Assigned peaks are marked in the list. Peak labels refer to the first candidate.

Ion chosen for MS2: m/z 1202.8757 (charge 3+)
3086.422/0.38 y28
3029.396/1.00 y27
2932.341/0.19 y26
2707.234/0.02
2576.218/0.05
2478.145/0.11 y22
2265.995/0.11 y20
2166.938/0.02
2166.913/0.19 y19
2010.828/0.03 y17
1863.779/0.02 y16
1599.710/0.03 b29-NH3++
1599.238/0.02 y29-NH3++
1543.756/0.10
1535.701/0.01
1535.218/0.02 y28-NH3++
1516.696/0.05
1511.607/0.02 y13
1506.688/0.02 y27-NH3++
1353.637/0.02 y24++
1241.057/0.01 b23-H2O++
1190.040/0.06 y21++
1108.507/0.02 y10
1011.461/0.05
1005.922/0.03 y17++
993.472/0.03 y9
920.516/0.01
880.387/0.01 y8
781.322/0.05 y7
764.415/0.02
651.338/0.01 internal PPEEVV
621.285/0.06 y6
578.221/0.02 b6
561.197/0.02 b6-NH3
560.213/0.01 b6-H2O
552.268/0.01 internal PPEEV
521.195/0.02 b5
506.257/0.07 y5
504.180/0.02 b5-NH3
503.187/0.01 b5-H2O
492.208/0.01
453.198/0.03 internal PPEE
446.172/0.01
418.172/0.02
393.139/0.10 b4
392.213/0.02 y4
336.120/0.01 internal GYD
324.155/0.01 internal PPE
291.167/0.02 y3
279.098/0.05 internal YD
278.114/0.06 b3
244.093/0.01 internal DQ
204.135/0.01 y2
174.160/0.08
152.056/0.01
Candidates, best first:
1. GGYDQGPPEEVVLVGVFSHQC(+57.02)QDDIVC(+57.02)N(+0.98)NTSGK, probability 0.95
PTMs: carbamidomethylation on C21, carbamidomethylation on C27 and deamidation on N28
Monoisotopic mass: 3605.6039 Da
Intensity explained: 86%
Backbone bonds with an ion: 22 of 32
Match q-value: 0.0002
Organism: Caenorhabditis elegans
Order not shown by the fragments: G1-Y3, P8-E9, E10-V11, G15-V16, S18-Q20, C21-D23, G32-K33

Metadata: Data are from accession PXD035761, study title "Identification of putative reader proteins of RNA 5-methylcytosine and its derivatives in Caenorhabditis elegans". Taxonomy: Caenorhabditis elegans. The proteins underwent trypsin digestion. Source instrument: Q Exactive. Fragment m/z values are singly charged equivalents where a charge could be assigned, and as recorded otherwise.